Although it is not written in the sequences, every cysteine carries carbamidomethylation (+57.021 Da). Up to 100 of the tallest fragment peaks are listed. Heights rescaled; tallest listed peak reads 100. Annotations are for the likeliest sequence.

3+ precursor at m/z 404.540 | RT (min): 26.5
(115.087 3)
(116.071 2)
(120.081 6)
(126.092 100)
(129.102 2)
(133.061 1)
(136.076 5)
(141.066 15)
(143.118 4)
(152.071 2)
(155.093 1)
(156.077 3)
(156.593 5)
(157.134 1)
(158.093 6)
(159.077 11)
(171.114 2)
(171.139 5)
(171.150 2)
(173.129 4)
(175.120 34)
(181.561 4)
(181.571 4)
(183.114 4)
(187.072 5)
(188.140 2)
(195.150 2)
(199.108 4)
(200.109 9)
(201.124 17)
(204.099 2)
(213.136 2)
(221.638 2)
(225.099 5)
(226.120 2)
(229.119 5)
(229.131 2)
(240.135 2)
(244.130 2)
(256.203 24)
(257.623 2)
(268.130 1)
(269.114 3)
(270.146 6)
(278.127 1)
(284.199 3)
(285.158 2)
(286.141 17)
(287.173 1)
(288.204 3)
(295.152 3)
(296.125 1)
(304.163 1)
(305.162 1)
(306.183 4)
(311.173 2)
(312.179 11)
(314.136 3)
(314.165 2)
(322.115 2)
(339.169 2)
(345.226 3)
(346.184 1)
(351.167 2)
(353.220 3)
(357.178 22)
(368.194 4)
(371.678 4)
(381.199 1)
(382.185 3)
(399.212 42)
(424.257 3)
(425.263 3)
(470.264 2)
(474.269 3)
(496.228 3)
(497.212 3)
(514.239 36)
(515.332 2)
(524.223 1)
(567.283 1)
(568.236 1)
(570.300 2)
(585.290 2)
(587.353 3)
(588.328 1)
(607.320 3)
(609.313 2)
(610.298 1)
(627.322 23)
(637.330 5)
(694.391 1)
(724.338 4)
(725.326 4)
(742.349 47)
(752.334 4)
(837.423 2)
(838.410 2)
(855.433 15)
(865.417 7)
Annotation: 175.12 [y1], 312.18 [y2], 156.59 [y2^2+], 399.21 [y3], 200.11 [y3^2+], 514.24 [y4], 257.62 [y4^2+], 627.32 [y5], 314.17 [y5^2+], 742.35 [y6], 371.68 [y6^2+], 855.43 [y7], 187.07 [b2], 357.18 [b3], 470.26 [b4], 585.29 [b5], 158.09 [y1-NH3], 295.15 [y2-NH3], 381.20 [y3-H2O], 382.19 [y3-NH3], 496.23 [y4-H2O], 497.21 [y4-NH3], 609.31 [y5-H2O], 610.30 [y5-NH3], 305.16 [y5-H2O^2+], 724.34 [y6-H2O], 725.33 [y6-NH3], 837.42 [y7-H2O], 838.41 [y7-NH3], 339.17 [b3-H2O], 567.28 [b5-H2O], 159.08 [a2], 201.12 [internal ID-CO], 225.10 [internal SH], 229.12 [internal ID], 256.20 [internal K[+42.0106]I-CO], 284.20 [internal K[+42.0106]I], 286.14 [internal DK[+42.0106]], 126.09 [immonium K(ac)-NH3], 143.12 [immonium K(ac)]
Possible identities:
1. ADK[+42.0106]IDLDSHR (0.95)
PTMs: acetylation on K3
Theoretical neutral mass: 1210.5942 Da
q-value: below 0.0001
From protein: General amino acid permease AGP1 (AGP1, P25376)
Residues: 591-600
Taxon: Saccharomyces cerevisiae
Neutral mass: 1210.598 Da

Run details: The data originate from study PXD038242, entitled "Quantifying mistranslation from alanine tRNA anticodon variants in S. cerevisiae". The sample originates from Saccharomyces cerevisiae. Digested with trypsin. Peptides were fragmented with HCD and the spectra were recorded on Orbitrap Eclipse.